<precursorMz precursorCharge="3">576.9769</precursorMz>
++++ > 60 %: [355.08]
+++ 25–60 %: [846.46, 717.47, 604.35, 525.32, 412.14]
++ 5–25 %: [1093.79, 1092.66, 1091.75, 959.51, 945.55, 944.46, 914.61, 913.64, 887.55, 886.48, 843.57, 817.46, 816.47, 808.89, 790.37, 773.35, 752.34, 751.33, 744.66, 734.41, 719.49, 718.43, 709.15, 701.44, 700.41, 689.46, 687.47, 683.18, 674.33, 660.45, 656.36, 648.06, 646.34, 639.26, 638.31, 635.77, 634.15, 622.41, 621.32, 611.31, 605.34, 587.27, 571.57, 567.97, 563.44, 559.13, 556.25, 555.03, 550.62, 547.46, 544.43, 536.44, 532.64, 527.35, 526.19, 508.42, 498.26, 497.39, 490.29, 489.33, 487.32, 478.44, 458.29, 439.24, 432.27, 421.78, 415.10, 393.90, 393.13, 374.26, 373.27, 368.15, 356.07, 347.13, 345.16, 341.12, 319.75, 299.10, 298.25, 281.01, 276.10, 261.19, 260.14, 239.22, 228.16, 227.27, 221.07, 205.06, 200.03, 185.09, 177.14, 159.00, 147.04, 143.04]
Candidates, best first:
- PEANIIFGAVIDDNLK (confident)
Calculated mass: 1727.9094 Da
Cleavages seen: 14 of 15
From protein: Cell division protein FtsZ (ftsZ, B8I3X7)
Location: 288-303
Precursor neutral mass: 1727.909 Da
Order not shown by the fragments: P1-E2
Annotation: 147.04 = y1, 227.27 = b2, 260.14 = y2, 298.25 = b3, 374.26 = y3, 412.14 = b4, 421.78 = b8^2, 489.33 = y4, 490.29 = y4 iso1, 525.32 = b5, 526.19 = b5 iso1, 563.44 = b11^2, 587.27 = y5-NH3, 604.35 = y5, 605.34 = y5 iso1, 638.31 = b6, 639.26 = b6 iso1, 700.41 = y6-NH3, 717.47 = y6, 718.43 = y6 iso1, 816.47 = y7 or y15^2, 887.55 = y8, 913.64 = b9, 944.46 = y9, 1091.75 = y10

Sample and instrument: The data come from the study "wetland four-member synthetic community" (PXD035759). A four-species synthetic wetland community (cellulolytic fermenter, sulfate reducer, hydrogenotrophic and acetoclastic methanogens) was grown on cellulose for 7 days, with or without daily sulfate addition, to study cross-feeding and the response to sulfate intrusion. Sample details: organism: Ruminiclostridium cellulolyticum + Desulfovibrio vulgaris + Methanospirillum hungatei + Methanosaeta concilii; strain: H10 + Hildenborough + JF-1 + GP6; material: cells (quad-culture cell pellet); medium: modified VM medium with 10 g/L cellulose. Protein cleavage by trypsin. Mass spectrometer: LTQ Orbitrap Elite. Fragmentation method: HCD. Expect fragment mass errors of up to 0.5 m/z.